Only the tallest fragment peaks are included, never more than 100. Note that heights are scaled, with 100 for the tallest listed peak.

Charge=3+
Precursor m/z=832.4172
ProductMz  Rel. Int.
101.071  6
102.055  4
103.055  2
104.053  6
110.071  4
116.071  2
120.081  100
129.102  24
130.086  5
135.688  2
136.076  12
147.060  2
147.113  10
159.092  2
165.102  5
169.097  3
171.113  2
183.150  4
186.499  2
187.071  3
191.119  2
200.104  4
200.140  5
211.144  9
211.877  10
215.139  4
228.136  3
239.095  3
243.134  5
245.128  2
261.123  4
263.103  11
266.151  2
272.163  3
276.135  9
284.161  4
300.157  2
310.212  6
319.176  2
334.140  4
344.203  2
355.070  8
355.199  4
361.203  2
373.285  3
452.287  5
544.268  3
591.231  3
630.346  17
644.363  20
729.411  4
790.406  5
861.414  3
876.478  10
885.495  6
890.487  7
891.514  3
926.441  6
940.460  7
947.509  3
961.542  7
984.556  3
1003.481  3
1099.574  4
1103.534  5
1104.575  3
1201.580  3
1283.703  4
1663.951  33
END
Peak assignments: 101.071 is Q immonium; 102.055 is E immonium; 120.081 is F immonium; 129.102 is y1-H2O; 130.086 is y1-NH3; 147.113 is y1; 169.097 is b2; 284.161 is a3; 300.157 is VAE internal; 334.140 is GEF internal; 355.199 is PSVA internal; 630.346 is y6; 729.411 is y7; 876.478 is y8; 940.460 is b9; 947.509 is y9
Peptide: APE[Methyl]LTLDGEFQFDAAFVPSVAEK
Confidence in the match: 15%
Close rivals: APELTLDGE[Methyl]FQFDAAFVPSVAEK 10%; APELTLD[Methyl]GEFQFDAAFVPSVAEK 5%
These differ only in where the modification sits.
Precursor neutral mass: 2494.230 Da

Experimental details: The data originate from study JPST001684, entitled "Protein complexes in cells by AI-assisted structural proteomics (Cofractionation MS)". The sample derives from Bacillus subtilis subsp. subtilis str. 168. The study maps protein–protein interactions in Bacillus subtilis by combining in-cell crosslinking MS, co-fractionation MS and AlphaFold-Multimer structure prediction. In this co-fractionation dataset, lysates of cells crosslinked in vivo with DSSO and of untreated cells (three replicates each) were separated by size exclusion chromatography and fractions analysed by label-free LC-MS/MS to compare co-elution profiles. The digestion used trypsin. Mass spectrometer used: Q Exactive.